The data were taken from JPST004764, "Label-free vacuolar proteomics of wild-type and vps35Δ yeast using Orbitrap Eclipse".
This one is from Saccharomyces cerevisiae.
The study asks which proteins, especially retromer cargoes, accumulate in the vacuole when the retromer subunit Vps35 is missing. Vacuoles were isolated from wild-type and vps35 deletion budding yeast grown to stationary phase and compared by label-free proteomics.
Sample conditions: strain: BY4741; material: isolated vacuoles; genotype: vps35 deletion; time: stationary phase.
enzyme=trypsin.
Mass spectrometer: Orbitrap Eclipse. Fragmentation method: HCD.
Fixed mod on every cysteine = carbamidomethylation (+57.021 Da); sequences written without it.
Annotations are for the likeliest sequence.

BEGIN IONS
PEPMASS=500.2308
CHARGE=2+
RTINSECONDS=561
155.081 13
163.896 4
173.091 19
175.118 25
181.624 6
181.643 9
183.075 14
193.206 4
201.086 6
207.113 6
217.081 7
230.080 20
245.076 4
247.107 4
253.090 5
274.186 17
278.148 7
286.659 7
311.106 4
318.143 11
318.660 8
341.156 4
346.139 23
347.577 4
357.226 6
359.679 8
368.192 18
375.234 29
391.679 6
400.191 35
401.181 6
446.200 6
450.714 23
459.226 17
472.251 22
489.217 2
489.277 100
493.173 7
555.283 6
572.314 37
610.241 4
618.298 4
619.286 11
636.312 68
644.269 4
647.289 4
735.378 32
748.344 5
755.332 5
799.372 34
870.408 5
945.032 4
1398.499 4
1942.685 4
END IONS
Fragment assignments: 175.118 [y1+], 274.186 [y2+], 375.234 [y3+], 489.277 [y4+], 636.312 [y5+], 318.660 [y5++], 799.372 [y6+], 400.191 [y6++], 870.408 [y7+], 201.086 [b2+], 357.226 [y3-H2O+], 472.251 [y4-NH3+], 572.314 [y5-CH4SO+], 618.298 [y5-H2O+], 619.286 [y5-NH3+], 286.659 [y5-CH4SO++], 735.378 [y6-CH4SO+], 368.192 [y6-CH4SO++], 391.679 [y6-NH3++], 183.075 [b2-H2O+], 346.139 [b3-H2O+], 493.173 [b4-H2O+], 173.091 [a2+], 311.106 [int YM[Oxidation]]
Interpretation: EAYM[Oxidation]NTVR, probability 0.99
Calculated monoisotopic mass: 998.4491 Da
Share of listed intensity explained: 72%
Bonds covered: 7 of 7
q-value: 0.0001
Source protein: Endopolyphosphatase (PPN1, Q04119)
Organism: Saccharomyces cerevisiae